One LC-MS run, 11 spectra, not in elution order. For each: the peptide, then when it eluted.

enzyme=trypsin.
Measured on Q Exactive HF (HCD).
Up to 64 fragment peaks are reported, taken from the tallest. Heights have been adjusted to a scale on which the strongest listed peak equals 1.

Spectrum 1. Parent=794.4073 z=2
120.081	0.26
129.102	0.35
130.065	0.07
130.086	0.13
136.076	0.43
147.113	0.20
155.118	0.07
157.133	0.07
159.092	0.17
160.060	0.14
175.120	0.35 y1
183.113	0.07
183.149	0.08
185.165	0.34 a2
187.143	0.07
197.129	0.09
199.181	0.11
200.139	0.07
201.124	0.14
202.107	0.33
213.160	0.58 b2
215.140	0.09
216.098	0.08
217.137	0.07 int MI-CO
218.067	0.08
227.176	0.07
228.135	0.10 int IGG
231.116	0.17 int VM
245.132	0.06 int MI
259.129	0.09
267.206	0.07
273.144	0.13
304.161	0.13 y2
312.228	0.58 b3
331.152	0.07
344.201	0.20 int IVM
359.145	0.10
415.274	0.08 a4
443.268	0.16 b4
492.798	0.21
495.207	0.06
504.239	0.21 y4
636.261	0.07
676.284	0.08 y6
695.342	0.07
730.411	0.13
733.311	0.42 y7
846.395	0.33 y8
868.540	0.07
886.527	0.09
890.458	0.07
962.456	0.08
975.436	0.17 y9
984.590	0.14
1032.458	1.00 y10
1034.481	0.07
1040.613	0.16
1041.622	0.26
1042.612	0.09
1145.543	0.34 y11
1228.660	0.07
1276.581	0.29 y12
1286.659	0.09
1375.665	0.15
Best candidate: VIVMIGEIGGDAEER, 0.99
RT: 21.9 min

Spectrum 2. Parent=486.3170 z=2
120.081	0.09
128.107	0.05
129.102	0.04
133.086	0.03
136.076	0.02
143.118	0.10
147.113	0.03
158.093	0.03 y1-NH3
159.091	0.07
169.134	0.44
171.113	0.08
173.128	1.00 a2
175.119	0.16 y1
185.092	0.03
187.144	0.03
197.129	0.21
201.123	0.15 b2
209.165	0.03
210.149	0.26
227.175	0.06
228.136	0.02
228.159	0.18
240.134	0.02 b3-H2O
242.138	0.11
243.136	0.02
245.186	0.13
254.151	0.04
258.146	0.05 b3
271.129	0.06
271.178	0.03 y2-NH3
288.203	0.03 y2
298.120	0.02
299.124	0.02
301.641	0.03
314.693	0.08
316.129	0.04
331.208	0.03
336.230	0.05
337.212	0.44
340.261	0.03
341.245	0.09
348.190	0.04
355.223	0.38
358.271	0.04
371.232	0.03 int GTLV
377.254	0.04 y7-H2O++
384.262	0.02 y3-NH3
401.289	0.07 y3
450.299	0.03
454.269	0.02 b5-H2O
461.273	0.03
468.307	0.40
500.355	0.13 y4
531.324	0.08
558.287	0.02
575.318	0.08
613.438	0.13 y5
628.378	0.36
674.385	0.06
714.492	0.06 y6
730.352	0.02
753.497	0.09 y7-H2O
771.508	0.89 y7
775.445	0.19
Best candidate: SIGTLVLLR, 0.99
RT: 22.8 min

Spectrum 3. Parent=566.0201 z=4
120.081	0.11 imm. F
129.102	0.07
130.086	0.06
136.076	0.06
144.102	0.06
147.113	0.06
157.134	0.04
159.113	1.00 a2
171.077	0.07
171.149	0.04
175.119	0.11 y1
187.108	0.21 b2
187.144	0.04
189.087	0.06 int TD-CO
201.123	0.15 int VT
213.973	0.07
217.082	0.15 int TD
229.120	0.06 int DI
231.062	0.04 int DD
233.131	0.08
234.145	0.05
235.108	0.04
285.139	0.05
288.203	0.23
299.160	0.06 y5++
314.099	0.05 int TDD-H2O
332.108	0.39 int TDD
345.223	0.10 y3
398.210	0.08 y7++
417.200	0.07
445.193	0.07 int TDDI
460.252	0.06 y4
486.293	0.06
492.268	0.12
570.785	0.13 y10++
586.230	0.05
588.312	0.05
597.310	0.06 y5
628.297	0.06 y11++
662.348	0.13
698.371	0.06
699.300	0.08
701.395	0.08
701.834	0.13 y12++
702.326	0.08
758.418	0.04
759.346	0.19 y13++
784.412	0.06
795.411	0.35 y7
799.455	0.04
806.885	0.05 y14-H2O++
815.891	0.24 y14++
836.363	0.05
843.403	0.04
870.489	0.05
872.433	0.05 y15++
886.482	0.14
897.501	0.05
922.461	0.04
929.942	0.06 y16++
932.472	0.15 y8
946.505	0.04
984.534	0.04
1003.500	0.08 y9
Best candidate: SVTDDILDFDHAHPTHDVAR, 0.99
RT: 18.5 min

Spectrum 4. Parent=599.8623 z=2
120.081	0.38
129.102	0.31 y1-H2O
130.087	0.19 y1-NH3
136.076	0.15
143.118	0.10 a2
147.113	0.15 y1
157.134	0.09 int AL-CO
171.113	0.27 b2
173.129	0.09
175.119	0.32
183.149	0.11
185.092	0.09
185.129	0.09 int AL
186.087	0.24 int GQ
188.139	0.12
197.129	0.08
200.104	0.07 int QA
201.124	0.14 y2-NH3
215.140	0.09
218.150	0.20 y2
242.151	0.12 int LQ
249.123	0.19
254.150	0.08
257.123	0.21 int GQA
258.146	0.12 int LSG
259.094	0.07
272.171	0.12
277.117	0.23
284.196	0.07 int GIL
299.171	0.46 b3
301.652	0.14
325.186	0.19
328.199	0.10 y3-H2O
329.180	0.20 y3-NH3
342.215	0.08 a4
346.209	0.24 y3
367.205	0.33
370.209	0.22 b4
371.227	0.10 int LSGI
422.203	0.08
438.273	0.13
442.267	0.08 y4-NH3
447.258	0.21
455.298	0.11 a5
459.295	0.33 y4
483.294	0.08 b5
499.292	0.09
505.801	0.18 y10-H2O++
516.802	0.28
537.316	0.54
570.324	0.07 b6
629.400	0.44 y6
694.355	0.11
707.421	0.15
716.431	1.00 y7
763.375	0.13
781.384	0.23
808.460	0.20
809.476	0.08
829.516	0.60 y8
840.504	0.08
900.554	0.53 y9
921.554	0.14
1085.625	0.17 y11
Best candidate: LGQALSGILQAK, 0.99
RT: 20.3 min

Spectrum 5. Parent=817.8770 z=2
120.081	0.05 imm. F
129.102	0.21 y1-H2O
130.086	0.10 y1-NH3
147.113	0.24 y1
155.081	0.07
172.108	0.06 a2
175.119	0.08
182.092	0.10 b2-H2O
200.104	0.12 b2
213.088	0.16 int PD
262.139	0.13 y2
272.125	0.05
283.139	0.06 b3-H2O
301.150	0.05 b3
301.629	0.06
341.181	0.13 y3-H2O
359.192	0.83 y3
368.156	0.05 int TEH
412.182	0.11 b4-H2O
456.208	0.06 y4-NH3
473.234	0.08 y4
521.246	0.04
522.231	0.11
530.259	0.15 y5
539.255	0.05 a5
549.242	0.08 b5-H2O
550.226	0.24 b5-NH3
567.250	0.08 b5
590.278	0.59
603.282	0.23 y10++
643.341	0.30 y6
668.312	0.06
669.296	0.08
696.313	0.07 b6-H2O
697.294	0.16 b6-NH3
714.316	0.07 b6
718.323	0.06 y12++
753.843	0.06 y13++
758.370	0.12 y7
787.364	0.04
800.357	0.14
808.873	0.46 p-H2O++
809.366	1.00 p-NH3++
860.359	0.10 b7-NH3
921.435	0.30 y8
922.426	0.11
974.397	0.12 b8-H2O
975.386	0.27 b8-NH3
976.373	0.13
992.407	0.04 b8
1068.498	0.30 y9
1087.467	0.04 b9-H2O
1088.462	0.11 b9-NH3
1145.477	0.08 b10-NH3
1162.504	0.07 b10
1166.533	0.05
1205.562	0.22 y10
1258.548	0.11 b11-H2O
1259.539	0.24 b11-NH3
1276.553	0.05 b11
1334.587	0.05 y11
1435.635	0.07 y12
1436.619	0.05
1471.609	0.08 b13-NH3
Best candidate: QATEHFYDLGNPDK, 0.99
RT: 15.5 min

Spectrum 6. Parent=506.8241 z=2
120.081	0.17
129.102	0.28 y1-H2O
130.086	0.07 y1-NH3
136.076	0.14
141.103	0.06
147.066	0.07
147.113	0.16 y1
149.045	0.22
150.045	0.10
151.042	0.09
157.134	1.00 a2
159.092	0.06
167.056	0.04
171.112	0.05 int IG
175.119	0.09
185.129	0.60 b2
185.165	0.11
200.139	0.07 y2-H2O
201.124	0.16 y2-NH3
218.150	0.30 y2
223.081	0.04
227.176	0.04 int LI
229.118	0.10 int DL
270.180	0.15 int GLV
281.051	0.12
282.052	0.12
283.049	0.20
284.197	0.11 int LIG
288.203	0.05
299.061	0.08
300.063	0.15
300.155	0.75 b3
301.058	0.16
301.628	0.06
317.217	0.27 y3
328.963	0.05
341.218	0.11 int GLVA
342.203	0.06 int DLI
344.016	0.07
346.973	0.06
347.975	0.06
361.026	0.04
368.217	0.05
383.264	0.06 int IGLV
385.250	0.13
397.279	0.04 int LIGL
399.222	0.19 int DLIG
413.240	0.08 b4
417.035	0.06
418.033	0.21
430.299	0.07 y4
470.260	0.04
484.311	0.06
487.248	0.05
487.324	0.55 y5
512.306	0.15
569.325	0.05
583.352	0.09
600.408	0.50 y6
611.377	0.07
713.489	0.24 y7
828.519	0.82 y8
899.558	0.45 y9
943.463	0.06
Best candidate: LADLIGLVAK, 0.99
RT: 23.6 min

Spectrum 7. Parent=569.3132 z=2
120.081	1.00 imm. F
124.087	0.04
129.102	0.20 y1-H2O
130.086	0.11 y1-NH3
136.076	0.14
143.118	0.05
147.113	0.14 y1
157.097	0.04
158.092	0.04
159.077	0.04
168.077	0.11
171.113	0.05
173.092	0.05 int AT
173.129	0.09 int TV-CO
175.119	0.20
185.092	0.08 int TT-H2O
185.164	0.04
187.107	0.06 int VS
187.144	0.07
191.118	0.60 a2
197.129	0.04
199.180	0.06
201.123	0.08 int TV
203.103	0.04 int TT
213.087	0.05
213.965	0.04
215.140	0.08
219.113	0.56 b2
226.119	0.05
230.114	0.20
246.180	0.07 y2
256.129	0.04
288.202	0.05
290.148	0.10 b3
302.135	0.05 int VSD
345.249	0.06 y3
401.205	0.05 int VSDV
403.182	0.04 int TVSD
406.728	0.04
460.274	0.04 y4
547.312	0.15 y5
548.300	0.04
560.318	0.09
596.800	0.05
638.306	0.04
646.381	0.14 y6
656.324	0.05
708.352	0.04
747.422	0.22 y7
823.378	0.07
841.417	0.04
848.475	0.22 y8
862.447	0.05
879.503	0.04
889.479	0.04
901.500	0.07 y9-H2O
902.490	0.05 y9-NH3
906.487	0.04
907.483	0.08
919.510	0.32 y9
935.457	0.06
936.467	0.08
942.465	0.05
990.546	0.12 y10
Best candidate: FAATTVSDVVK, 0.99
RT: 16.5 min

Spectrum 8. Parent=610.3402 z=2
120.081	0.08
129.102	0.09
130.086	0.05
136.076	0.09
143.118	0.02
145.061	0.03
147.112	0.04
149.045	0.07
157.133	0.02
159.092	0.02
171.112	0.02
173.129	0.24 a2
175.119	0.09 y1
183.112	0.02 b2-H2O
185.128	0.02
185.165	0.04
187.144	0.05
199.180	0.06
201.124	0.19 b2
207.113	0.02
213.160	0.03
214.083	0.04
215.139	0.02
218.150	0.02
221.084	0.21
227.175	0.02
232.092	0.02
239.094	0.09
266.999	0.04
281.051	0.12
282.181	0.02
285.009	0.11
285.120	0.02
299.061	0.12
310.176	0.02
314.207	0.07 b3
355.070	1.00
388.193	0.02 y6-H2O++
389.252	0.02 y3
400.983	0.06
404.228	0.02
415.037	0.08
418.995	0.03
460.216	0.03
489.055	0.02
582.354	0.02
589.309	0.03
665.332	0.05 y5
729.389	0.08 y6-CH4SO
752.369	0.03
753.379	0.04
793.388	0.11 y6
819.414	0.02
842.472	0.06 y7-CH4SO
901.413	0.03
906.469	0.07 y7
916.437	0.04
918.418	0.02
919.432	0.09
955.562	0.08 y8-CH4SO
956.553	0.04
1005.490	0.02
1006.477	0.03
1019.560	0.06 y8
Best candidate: TVLIQEM[Oxidation]ITR, 0.99
RT: 16.9 min

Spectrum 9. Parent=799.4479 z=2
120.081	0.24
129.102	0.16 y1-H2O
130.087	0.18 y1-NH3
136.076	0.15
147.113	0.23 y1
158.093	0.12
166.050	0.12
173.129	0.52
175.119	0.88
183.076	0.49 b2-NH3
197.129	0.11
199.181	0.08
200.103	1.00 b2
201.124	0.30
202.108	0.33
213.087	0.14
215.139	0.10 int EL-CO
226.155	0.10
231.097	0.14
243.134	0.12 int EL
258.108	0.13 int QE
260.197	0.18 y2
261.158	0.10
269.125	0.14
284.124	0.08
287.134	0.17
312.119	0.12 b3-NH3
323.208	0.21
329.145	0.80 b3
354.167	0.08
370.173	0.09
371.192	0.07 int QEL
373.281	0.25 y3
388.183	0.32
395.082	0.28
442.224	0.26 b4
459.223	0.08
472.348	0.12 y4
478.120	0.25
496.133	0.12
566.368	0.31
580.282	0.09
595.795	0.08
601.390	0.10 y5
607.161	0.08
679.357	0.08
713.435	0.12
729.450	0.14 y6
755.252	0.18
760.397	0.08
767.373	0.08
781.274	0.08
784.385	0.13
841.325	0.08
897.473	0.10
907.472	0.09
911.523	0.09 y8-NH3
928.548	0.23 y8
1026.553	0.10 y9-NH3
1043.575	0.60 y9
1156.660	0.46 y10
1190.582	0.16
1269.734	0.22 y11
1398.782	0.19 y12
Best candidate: AQELLDQAQEVLLK, 0.99
RT: 23.5 min

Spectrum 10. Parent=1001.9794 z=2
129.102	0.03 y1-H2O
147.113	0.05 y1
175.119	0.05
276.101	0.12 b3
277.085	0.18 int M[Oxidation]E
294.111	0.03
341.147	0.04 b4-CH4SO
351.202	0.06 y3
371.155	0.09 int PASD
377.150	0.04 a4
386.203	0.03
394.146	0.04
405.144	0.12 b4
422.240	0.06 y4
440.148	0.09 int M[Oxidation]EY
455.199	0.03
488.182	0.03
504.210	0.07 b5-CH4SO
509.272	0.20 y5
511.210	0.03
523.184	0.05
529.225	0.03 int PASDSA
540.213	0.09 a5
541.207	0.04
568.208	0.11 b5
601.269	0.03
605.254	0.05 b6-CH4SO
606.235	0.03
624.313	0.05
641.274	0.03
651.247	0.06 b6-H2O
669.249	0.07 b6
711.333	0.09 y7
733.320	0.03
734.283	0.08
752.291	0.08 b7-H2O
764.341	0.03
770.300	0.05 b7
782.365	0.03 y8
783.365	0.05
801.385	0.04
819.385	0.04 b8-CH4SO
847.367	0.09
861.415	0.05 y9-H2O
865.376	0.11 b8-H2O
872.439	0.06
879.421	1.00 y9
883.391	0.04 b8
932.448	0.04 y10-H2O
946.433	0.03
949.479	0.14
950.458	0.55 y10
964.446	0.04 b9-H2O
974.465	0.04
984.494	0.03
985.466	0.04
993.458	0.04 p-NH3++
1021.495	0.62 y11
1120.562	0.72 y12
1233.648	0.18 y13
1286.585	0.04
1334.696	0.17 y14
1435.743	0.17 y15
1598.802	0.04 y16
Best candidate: GAM[Oxidation]EYTTIVAAPASDSAGFK, 0.99
RT: 18.8 min

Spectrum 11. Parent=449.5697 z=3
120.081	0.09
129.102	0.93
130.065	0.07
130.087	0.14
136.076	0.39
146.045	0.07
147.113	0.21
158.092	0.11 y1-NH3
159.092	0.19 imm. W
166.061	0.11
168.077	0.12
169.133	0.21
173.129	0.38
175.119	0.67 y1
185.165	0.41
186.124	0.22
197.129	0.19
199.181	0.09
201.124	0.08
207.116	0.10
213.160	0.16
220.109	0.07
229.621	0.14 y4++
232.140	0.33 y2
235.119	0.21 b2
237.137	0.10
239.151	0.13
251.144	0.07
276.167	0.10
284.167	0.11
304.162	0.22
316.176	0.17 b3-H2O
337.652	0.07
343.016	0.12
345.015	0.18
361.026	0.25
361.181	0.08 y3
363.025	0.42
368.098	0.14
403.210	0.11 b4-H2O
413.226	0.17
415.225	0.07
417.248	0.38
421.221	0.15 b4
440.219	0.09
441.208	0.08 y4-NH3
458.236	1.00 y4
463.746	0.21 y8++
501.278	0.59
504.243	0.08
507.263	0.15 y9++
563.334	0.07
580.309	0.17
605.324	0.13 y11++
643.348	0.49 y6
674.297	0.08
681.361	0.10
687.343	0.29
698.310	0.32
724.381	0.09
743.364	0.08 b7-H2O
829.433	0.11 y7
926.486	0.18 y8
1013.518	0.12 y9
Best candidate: HPVSPWGKPEGR, 0.99
RT: 10.5 min